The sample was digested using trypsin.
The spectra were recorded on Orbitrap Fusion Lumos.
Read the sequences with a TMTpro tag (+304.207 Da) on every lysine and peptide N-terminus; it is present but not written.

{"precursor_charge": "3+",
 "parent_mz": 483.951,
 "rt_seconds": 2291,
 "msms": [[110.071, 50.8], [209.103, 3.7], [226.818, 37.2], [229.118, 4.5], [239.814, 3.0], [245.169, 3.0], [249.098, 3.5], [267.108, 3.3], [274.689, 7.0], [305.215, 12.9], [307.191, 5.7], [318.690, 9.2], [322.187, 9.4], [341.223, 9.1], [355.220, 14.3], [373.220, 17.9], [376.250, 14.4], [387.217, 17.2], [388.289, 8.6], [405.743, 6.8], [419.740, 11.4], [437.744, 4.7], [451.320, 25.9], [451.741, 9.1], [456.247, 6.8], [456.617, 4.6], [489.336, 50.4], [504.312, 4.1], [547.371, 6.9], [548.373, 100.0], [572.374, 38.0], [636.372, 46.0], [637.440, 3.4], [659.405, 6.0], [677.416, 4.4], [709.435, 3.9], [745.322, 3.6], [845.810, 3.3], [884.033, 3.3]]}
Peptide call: ALM[Oxidation]HEPK (prob. 99%)
Mods: oxidation on M3; Explained intensity: 68%; Backbone bonds with an ion: 6 of 6; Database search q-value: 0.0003; Measured neutral mass: 1448.831 Da
Peak assignments:
110.071 → immonium H
249.098 → internal HE-H2O
267.108 → internal HE
274.689 → y2^2
305.215 → cleaved tag
376.250 → b1
387.217 → b4^2
451.320 → y1
451.741 → b5^2
489.336 → b2
548.373 → y2
572.374 → b3-CH4SO
636.372 → b3
659.405 → y3-H2O
677.416 → y3
709.435 → b4-CH4SO